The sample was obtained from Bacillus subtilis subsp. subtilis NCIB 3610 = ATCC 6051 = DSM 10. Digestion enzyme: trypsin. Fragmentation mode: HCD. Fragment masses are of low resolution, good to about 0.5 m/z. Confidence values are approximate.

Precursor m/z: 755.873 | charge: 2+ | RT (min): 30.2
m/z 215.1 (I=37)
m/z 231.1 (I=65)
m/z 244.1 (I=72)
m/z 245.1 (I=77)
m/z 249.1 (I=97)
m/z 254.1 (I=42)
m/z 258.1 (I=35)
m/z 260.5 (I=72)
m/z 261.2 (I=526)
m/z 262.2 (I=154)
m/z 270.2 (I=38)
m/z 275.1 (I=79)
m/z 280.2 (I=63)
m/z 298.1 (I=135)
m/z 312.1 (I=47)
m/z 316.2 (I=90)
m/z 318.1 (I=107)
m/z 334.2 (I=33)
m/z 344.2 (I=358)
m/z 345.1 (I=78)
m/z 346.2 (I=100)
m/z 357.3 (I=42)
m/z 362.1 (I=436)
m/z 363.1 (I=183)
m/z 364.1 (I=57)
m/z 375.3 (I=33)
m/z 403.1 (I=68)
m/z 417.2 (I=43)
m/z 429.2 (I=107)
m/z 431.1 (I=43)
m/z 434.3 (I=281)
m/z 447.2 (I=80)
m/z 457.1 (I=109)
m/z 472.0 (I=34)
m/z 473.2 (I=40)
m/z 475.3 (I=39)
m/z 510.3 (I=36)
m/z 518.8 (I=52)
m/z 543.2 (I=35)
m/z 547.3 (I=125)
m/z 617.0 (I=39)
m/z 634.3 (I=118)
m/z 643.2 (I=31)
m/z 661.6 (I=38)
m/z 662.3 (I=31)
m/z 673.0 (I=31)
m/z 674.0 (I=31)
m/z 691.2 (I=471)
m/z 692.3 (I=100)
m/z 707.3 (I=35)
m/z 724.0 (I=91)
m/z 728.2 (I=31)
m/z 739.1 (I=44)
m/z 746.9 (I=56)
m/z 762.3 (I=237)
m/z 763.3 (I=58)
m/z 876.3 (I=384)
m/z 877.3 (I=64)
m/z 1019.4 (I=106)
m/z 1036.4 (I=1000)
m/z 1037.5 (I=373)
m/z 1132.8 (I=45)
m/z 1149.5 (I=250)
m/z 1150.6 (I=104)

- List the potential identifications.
  IM(+15.99)TIC(+57.02)NAGSIATSR
Reliability: confident, 99%

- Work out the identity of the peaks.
  y4: 434.3
y5: 547.3
y6: 634.3
y7: 691.2
y8: 762.3
y9: 876.3
y10: 1036.4
y10^2+: 518.8
y11: 1149.5
b2: 261.2
b3: 362.1
b4: 475.3
y2-NH3: 245.1
y4-NH3: 417.2
y10-NH3: 1019.4
b3-H2O: 344.2
b4-H2O: 457.1
a3: 334.2
a4: 447.2
y7^2+ or y3-NH3: 346.2
precursor-H2O^2+: 746.9
y7 13C: 692.3
y8 13C: 763.3
y10 13C: 1037.5
y11 13C: 1150.6

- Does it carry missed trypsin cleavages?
  No, none.